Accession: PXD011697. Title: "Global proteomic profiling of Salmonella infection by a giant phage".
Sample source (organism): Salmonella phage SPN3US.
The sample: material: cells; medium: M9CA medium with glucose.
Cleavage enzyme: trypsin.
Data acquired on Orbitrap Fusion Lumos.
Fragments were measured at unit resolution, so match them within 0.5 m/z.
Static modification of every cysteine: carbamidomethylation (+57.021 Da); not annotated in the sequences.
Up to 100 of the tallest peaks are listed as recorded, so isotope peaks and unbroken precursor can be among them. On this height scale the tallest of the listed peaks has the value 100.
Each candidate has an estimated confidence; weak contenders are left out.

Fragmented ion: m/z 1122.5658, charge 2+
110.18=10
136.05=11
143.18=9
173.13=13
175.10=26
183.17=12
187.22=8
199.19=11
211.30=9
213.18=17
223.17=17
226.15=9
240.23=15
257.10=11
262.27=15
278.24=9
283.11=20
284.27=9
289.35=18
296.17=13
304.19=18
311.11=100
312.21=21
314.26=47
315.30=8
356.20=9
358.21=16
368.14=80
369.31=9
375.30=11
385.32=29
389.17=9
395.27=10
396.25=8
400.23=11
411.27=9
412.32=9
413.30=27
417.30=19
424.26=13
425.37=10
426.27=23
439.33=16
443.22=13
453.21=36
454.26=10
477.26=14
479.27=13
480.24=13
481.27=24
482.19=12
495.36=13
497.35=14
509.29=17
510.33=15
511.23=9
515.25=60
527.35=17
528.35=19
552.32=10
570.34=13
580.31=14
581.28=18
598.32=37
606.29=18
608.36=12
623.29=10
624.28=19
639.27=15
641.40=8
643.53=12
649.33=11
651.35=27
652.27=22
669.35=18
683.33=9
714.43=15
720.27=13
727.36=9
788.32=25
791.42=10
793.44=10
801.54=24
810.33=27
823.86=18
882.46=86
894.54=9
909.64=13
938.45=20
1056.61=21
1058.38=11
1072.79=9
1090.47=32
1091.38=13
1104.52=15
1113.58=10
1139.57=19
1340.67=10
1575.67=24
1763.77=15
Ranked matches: {"M[+15.9949]YGLPAAAIAIW[+31.9898]HSAKPENR": 0.90}
Modified residues: oxidation on M1 and dioxidation on W12 | Calculated monoisotopic mass: 2243.1157 Da | Error: +0.6 ppm | Intensity explained: 34% | Bond coverage: 11 of 19 | Residues whose order the peaks leave open: M1-Y2, P5-A6, A10-W12, H13-S14, A15-K16, P17-N19
Identified fragments: 110.18 (imm H); 136.05 (imm Y); 175.10 (y1); 283.11 (a2); 311.11 (b2); 368.14 (b3); 369.31 (b3 iso1); 400.23 (y3-H2O); 453.21 (a4); 481.27 (b4); 515.25 (y4); 649.33 (b6); 714.43 (y6); 720.27 (b7); 727.36 (y12++); 791.42 (b8); 801.54 (y7 or b15++); 882.46 (y16++); 938.45 (y8); 1113.58 (precursor-H2O++); 1139.57 (y9-NH3); 1340.67 (y11)